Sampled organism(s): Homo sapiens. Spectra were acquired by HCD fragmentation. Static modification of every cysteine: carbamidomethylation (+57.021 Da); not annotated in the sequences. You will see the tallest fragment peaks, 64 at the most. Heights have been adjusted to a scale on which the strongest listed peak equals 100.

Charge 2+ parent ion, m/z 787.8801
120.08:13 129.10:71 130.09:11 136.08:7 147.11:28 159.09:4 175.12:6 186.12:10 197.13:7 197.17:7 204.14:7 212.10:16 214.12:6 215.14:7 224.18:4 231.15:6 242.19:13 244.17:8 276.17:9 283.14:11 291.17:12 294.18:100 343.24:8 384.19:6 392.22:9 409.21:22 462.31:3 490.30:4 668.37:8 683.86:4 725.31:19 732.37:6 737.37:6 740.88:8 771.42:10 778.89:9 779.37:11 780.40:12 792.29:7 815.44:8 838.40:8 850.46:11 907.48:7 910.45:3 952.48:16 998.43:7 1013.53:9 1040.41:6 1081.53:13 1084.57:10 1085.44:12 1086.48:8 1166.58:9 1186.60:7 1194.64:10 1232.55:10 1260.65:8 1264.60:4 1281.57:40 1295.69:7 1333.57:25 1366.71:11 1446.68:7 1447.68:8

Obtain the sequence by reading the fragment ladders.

Precursor record: m/z 787.8801 | charge 2+ | neutral mass 1573.746 Da.

From the C-terminus, the y series, with water plus one proton (19.018) as its origin:
y1 147.11: +128.09 = K
y2 294.18: +147.07 = F
y3 409.21: +115.03 = a mass that would fit D
y ion 725.31: +316.10 = a gap (residues unknown)
y ion 838.40: +113.09 = L/I
y ion 998.43: +160.03 = C(+57.02)
y ion 1085.44: +87.01 = S
y ion 1333.57: +248.13 = tentatively F + T, order unknown
MH+ minus the last y ion: 241.18 = tentatively K + L/I, order unknown

From the N-terminus, the b series, with one proton (1.007) as its origin:
b2 242.19: +241.18 = tentatively K + L/I, order unknown
b3 343.24: +101.05 = T
b4 490.30: +147.06 = F
b6 737.37: +247.07 = tentatively C(+57.02) + S, order unknown
b7 850.46: +113.09 = L/I
b8 907.48: +57.02 = G
b ion 1281.57: +374.09 = a gap (residues unknown)
From: last b ion; to: whole peptide (MH+ - H2O); difference: 275.17 = tentatively F + K, order unknown

The complement of y 409.21 lies 259.07 from b 907.48: a gap (residues unknown)

These singly charged ions give only part of the sequence: (241.18 Da)TFSCLG(259.07 Da)(115.03 Da)FK. L = Leu or Ile.

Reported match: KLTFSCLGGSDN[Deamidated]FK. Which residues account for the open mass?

Gap 241.18 -> KL (241.179)
Gap 259.07 -> GSD (259.080)
Gap 115.03 -> N[Deamidated] (115.027)
Calculated mass 1573.745 Da; observed 1573.746 Da.

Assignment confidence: almost certain, 99%
Interpreted peaks: 294.18 [y(2)], 129.10 [y(1)-H2O], 1281.57 [b(12)], 147.11 [y(1)], 1333.57 [y(12)], 409.21 [y(3)], 725.31 [y(7)], 242.19 [b(2)], 120.08 [immonium F], 1085.44 [y(10)], 779.37 [precursor-NH3++], 130.09 [y(1)-NH3], 850.46 [b(7)], 1232.55 [y(11)], 276.17 [y(2)-H2O], 778.89 [precursor-H2O++], 1447.68 [y(13) iso1], 343.24 [b(3)], 838.40 [y(8)], 1446.68 [y(13)], 197.13 [internal LT-H2O], 998.43 [y(9)], 215.14 [internal LT], 907.48 [b(8)], 737.37 [b(6)], 224.18 [b(2)-H2O], 490.30 [b(4)], 462.31 [a(4)]